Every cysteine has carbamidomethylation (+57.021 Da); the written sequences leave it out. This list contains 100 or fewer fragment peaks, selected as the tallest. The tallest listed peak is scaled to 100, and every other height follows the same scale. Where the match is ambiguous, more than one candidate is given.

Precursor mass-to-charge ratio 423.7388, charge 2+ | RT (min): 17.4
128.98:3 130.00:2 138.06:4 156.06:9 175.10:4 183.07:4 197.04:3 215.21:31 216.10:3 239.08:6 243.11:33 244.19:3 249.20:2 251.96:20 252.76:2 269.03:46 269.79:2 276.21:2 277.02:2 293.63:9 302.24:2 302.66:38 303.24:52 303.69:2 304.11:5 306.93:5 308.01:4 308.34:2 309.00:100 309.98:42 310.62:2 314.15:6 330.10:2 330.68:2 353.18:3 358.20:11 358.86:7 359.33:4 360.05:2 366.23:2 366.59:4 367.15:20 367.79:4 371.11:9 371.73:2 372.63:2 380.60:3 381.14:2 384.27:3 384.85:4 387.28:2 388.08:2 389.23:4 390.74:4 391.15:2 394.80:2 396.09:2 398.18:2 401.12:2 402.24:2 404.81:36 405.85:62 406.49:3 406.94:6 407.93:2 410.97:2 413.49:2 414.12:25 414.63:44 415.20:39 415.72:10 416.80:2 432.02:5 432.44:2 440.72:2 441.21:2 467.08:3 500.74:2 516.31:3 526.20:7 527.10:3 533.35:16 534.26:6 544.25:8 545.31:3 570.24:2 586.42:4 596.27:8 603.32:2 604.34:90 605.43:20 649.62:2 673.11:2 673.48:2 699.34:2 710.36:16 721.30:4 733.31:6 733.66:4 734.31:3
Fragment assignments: 175.10: y1 +R, 303.24: y2 +K, 533.35: y4 +TE, 604.34: y5 +A, 302.66: y5++, 733.31: y6 +E, 367.15: y6++, 243.11: b2 +LE, 314.15: b3 +A, 544.25: b5 +TE, 586.42: y5-H2O, 293.63: y5-H2O++, 358.20: y6-H2O++, 526.20: b5-H2O, 215.21: a2, 414.63: p-H2O++, 527.10: b5-H2O 13C, 534.26: y4 13C, 545.31: b5 13C, 605.43: y5 13C
Match: LEATEKR
Confidence: 90%
Alternatives: IEATEKR, probability 5%
The I/L forms fit the peaks equally well.
Molecular formula: C35H63N11O13; Mass error: +2.8 ppm; Intensity explained: 41%; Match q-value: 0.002; Neutral mass: 845.463 Da

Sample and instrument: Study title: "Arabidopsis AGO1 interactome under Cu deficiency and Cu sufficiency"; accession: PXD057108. The sample was prepared from Arabidopsis thaliana. The sample: strain: Col-0; material: seedlings; time: 12 days growth; extract: Strep-Tactin affinity purification of TST-AGO1 complexes. The digesting enzyme was trypsin. Instrument: Orbitrap Fusion (fragmentation by CID). Fragment tolerance: 0.5 m/z.